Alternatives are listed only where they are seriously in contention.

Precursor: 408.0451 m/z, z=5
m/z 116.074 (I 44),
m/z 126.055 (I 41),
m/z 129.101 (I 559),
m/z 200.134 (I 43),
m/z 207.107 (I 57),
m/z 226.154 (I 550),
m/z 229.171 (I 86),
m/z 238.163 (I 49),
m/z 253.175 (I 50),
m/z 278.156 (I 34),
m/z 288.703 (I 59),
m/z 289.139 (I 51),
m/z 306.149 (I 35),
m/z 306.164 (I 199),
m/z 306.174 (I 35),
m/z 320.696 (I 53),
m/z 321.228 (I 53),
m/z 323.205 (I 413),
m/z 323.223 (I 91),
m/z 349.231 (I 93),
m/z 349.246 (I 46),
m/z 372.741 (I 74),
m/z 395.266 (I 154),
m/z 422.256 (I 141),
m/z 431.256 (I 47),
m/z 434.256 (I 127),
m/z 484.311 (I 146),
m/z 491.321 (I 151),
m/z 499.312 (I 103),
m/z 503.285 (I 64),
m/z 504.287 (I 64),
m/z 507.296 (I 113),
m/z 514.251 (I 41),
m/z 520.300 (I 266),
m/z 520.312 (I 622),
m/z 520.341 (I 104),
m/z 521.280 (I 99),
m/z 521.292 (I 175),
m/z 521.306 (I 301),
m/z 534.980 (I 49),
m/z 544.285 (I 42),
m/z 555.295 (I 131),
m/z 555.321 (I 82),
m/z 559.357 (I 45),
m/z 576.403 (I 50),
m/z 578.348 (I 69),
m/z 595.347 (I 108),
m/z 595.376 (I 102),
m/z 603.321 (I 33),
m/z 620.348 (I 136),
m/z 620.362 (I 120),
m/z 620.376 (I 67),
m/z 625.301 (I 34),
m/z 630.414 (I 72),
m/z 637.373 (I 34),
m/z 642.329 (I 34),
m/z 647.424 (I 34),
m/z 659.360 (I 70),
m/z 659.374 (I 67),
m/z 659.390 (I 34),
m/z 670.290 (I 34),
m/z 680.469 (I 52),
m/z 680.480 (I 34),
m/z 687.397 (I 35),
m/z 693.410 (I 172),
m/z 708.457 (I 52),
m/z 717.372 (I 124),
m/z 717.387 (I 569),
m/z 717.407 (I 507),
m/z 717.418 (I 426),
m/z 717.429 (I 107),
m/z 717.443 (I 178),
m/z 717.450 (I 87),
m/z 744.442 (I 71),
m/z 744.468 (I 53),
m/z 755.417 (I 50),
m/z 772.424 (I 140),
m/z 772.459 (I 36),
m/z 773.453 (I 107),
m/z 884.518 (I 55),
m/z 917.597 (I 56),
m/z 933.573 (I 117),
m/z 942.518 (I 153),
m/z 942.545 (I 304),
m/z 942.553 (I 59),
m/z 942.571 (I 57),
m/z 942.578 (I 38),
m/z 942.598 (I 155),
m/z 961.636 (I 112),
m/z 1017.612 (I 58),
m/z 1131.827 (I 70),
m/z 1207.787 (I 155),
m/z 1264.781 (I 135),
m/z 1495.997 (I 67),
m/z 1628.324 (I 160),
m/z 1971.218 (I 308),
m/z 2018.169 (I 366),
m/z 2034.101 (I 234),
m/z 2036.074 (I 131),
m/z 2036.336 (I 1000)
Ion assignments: 306.16 y2 +MR; 434.26 y3 +K; 521.29 y4 +S; 620.35 y5 +V; 717.41 y6 +P; 942.55 y8 +PK; 520.31 y9^2 +P; 1264.78 y11 +PK; 422.26 y11^3; 659.36 b5; 772.46 b6 +L; 499.31 b8^2 +PK; 534.98 b14^3; 503.29 y4-18; 603.32 y5-17; 744.47 y13-18^2; 514.25 b4-17; 642.33 b5-17; 708.46 b6-64; 755.42 b6-17
Rank 1: NLRM(+15.99)KLPKPPKPVSKMR, almost certain
Modified residues: oxidation on M4
Mass error: -1.0 ppm
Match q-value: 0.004
Organism: Homo sapiens
Stretches of unproven order: N1-K5, P7-K8, P10-K11, M16-R17

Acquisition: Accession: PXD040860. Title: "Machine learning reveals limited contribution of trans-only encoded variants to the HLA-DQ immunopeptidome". Material from Homo sapiens was analysed. The sample: run type: fraction series; strain: IHW09043; material: HLA-homozygous B lymphoblastoid cells; medium: RPMI with 15% fetal bovine serum and sodium pyruvate; extract: HLA-DQ-bound peptides (SPVL3 antibody affinity eluate); fraction: RP-HPLC fraction 19. Note that the peptides were measured with no protease digestion. These spectra were measured on TripleTOF 5600.